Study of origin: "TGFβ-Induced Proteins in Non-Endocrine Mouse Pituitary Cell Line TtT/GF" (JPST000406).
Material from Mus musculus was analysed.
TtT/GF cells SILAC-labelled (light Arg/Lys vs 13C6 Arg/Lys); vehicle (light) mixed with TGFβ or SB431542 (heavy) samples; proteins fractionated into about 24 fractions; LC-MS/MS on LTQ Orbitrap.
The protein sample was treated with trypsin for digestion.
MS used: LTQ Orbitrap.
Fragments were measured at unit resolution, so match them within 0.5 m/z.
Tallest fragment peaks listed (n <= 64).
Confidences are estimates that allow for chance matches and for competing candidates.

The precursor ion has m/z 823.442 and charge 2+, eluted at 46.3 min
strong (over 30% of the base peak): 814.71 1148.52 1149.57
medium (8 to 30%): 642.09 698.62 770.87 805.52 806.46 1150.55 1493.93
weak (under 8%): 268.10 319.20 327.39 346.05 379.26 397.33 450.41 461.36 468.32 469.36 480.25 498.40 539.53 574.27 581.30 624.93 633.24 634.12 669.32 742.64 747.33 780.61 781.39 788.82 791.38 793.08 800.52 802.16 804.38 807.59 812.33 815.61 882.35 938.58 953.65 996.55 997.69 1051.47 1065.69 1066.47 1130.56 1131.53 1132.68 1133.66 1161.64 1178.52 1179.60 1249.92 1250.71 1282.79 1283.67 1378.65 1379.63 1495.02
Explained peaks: y2 268.10, b3-H2O 346.05, y3-H2O 379.26, y4 468.32, y4 13C 469.36, b4-H2O 480.25, b4 498.40, y5 581.30, y11 2+ 642.09, y12 2+ 698.62, y7-H2O 804.38, y7-NH3 805.52, b7-H2O 806.46, b7-H2O 13C 807.59, precursor-H2O 2+ 814.71, y9 1051.47, b9 1065.69, y10-H2O 1130.56, y10-NH3 1131.53, y10-NH3 13C 1132.68, y10 1148.52, y10 13C 1149.57, b10-NH3 1161.64, b10 1178.52, b10 13C 1179.60, y11 1282.79, y11 13C 1283.67, b13 1493.93, b13 13C 1495.02
Best hit: YSLK[Label:13C(6)]PNDQILAEDK[Label:13C(6)]
Match probability: 0.99
Modifications: a heavy SILAC label on K4 and a heavy SILAC label on K14
Formula: C60[13C]12H116N18O25
Cleavages seen: 8 of 13
Protein's organism: Mus musculus
Precursor neutral mass: 1644.869 Da
Order not fixed by the main ion series: Y1-S2, N6-I9, A11-E12